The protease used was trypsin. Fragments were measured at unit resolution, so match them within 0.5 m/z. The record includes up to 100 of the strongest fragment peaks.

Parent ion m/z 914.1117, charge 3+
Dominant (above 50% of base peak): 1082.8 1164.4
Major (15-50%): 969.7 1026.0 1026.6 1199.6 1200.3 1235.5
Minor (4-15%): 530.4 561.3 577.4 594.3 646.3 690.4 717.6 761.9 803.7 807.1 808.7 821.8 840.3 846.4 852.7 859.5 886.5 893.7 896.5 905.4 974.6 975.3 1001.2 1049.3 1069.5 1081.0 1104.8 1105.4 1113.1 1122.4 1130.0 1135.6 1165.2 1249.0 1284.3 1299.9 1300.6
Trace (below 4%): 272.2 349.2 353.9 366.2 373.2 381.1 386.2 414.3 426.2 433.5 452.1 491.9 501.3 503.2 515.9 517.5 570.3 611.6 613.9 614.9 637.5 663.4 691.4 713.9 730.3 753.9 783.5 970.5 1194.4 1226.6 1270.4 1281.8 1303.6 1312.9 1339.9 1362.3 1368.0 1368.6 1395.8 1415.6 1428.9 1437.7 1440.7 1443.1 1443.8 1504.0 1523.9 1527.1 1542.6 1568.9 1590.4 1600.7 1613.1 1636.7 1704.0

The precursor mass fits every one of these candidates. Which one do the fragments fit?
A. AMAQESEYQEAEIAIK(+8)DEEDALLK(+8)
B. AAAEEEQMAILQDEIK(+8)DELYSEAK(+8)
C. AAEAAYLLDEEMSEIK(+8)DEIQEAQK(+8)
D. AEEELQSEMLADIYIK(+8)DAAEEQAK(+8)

Which one? C, AAEAAYLLDEEMSEIK(+8)DEIQEAQK(+8).

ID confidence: firm, 99%
Fragment ions: b3 at 272.2 | b5 at 414.3 | b6 at 577.4 | y5-NH3 at 594.3 | y5 at 611.6 | b7 at 690.4 | b7 13C at 691.4 | y12^2+ at 717.6 | b8 at 803.7 | b16^2+ at 886.5 | y16^2+ at 969.7 | y17^2+ at 1026.0 | y18^2+ at 1082.8 | y9 at 1104.8 | y19^2+ at 1164.4 | b21^2+ at 1194.4 | y20^2+ or y10-H2O at 1199.6 | y21^2+ at 1235.5 | y22^2+ at 1299.9 | b15 at 1636.7